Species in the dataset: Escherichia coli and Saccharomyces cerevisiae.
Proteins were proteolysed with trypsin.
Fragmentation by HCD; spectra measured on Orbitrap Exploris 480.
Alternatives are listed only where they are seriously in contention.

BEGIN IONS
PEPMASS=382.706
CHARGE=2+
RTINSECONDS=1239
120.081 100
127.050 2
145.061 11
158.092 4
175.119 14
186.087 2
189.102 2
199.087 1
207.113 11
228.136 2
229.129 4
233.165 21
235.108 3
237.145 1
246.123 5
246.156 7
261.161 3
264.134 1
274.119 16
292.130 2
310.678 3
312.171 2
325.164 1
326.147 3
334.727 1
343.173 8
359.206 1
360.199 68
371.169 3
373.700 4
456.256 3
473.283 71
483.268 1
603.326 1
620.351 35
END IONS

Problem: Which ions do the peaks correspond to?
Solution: 120.081 = Imm-F, 473.283 = y4, 360.199 = y3, 620.351 = y5, 233.165 = int. FI-CO, 274.119 = b3-H2O, 175.119 = y1, 207.113 = int. SF-CO, 145.061 = b2, 343.173 = y3-NH3, 246.156 = y2, 158.092 = y1-NH3, 373.700 = p-H2O++, 229.129 = y2-NH3, 261.161 = int. FI, 456.256 = y4-NH3, 310.678 = y5++, 235.108 = int. SF, 127.050 = b2-H2O, 186.087 = int. NA, 292.130 = b3, 228.136 = int. IN, 237.145 = y4++, 603.326 = y5-NH3, 264.134 = a3

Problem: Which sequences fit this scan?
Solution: GSFINAR
P(correct): 99%